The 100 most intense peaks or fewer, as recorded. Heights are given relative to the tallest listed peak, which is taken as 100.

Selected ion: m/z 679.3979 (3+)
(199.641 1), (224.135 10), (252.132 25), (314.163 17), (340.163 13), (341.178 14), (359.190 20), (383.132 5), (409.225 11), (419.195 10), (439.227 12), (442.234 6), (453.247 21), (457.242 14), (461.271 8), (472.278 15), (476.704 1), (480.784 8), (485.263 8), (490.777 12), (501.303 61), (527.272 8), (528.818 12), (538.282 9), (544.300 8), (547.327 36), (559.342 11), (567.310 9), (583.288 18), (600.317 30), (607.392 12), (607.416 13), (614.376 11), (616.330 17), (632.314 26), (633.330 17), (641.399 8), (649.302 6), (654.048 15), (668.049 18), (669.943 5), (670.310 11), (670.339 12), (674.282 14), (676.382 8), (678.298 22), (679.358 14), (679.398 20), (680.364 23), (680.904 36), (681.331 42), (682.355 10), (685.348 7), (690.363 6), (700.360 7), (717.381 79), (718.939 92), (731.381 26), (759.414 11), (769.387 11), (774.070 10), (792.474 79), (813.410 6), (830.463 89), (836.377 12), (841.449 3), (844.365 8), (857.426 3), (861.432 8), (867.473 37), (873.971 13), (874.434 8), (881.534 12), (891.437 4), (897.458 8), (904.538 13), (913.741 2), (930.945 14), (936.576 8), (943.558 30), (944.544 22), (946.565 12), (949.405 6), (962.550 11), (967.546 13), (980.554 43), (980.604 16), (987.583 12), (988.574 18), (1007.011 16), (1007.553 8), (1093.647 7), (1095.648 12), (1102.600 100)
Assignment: NPQLFPLGLLLITDPEKK 0.95
Mods: none | Calculated monoisotopic mass: 2035.1718 Da | Mass error: +0.1 ppm | Bond coverage: 10 of 17 | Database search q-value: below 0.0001 | Order taken from the database: N1-Q3, P6-G8, P15-K18
Assignments:
340.16: b(3)
359.19: y(6)^2
453.25: b(4)
472.28: y(8)^2
501.30: y(4)
528.82: y(9)^2
583.29: b(5)-NH3
600.32: b(5)
607.42: internal-PLGLLL
616.33: y(5)
679.40: precursor^3
700.36: y(6)-NH3
717.38: y(6)
718.94: y(13)^2
792.47: y(14)^2
830.46: y(7)
867.47: b(8)
904.54: y(16)-NH3^2
943.56: y(8)
962.55: b(9)-H2O
980.55: b(9)
1093.65: b(10)

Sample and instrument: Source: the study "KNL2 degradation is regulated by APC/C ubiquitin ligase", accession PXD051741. The sample is from Arabidopsis thaliana. Sample conditions: extract: IgG bead affinity purification, in-gel tryptic digest. Peptides were generated by digestion with trypsin. Tandem mass spectra were obtained on maXis.